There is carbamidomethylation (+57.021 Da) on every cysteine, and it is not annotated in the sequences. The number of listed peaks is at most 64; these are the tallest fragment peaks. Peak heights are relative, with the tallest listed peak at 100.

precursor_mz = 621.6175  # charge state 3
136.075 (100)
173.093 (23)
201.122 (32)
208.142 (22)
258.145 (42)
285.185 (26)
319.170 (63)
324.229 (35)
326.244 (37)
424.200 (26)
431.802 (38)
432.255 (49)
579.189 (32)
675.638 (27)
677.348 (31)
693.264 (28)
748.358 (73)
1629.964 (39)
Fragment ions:
136.075,immonium Y
258.145,int IGS
319.170,y3
432.255,y4
748.358,y7
Candidate peptides:
1. CYSWLEYLSNDIGSR - 0.60
Neutral mass: 1861.831 Da

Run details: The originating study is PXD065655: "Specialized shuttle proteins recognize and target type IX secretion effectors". Material from Flavobacterium johnsoniae was analysed. Recorded for this sample: strain: CJ1827 (streptomycin-resistant derivative of ATCC 17061); material: cell lysate; medium: Casitone Yeast Extract (CYE); extract: anti-GFP co-immunoprecipitation after DSSO cross-linking. Proteolytic enzyme: trypsin. Instrument: Q Exactive Plus. Peaks come from MaxQuant's processed lists, in which most multiply charged fragments are given as 1+.